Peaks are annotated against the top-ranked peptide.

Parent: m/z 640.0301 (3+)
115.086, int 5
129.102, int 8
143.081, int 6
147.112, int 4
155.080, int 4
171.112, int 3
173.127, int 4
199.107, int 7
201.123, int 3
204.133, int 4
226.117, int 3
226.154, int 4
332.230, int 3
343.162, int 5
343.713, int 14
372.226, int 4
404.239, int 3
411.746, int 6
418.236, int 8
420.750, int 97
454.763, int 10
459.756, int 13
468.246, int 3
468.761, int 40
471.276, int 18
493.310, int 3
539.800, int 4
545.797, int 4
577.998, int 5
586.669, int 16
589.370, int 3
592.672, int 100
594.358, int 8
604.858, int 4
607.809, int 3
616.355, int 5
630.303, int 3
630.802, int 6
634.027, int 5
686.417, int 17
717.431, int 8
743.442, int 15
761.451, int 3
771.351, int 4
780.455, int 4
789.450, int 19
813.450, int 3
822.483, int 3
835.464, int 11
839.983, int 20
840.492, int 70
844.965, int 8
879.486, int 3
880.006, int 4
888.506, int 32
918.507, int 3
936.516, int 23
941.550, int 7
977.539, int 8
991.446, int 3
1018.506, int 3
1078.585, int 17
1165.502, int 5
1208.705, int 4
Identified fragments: 115.086: a2+, 129.102: y1-H2O+, 143.081: b2+, 147.112: y1+, 155.080: PG internal, 171.112: AV internal, 173.127: VT-CO internal, 199.107: PT internal, 201.123: VT internal, 204.133: y2+, 226.154: PK internal, 332.230: y3+, 343.162: PTGS internal, 343.713: y7++, 372.226: y8++, 411.746: y9-H2O++, 420.750: y9++, 471.276: y10++, 493.310: PKPAV internal, 539.800: b12++, 589.370: y6+, 592.672: y19+++, 594.358: PKPAVT internal, 604.858: y13++, 616.355: y20+++, 634.027: precursor-H2O+++, 686.417: y7+, 717.431: y15++, 743.442: y8+, 780.455: y17-H2O++, 789.450: y17++, 822.483: y9-H2O+, 839.983: y18++, 840.492: y9+, 879.486: y19-H2O++, 880.006: y19-NH3++, 888.506: y19++, 941.550: y10+, 977.539: b11+, 1078.585: b12+, 1208.705: y13+
Putative peptide: AAPTGSPKPAVTPGPGSLKGK
Assignment confidence: confident, 99%
Next best: none found
PTMs: none; Monoisotopic mass: 1917.0684 Da; Precursor error: +0.1 ppm; Intensity explained: 75%; Bond coverage: 14 of 20; Observed mass: 1917.068 Da; Residues whose order the peaks leave open: G5-S6, P7-K8, P9-V11, G16-L18

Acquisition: Recorded for this sample: run type: standard. Fragmentation method: HCD. Material: synthetic peptides.